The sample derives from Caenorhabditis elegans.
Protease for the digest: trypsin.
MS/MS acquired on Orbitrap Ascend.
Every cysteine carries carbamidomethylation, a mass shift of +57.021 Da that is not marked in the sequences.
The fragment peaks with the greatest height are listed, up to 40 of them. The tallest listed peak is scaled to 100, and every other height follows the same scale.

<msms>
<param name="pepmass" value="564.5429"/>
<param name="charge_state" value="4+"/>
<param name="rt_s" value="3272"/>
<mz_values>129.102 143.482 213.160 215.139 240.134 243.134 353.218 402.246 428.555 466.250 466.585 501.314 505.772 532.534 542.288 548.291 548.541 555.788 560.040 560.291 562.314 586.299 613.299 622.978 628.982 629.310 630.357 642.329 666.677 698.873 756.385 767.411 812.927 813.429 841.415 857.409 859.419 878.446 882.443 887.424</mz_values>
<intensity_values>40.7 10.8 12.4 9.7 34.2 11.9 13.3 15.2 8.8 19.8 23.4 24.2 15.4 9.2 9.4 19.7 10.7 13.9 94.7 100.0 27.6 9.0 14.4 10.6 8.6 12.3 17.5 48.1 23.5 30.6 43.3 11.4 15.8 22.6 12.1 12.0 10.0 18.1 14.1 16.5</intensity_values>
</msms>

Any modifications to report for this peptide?
No modification to report.

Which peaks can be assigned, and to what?
215.139 -> int(IE-CO) | 240.134 -> b2-H2O | 243.134 -> int(IE) | 353.218 -> b3-H2O | 402.246 -> y3 | 428.555 -> y10+++ | 466.250 -> y11+++ | 466.585 -> y11+++ isotope | 501.314 -> y4 | 505.772 -> y8++ | 542.288 -> y13+++ | 560.040 -> precursor-H2O++++ | 560.291 -> precursor-NH3++++ | 562.314 -> y9++ | 613.299 -> b5-H2O | 628.982 -> y15+++ | 630.357 -> y5 | 642.329 -> y10++ | 666.677 -> y16+++ | 698.873 -> y11++ | 756.385 -> y12++ | 767.411 -> y6 | 812.927 -> y13++ | 813.429 -> y13++ isotope | 841.415 -> b7-H2O | 859.419 -> b7 | 878.446 -> y14++ | 882.443 -> y7

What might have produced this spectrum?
{"EKIEMLDLCLKDHEVNIR": "99%"}

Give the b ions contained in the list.
b7.

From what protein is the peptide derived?
Condensin complex subunit capg-1 (capg-1, G5EFJ4), residues 339 to 356.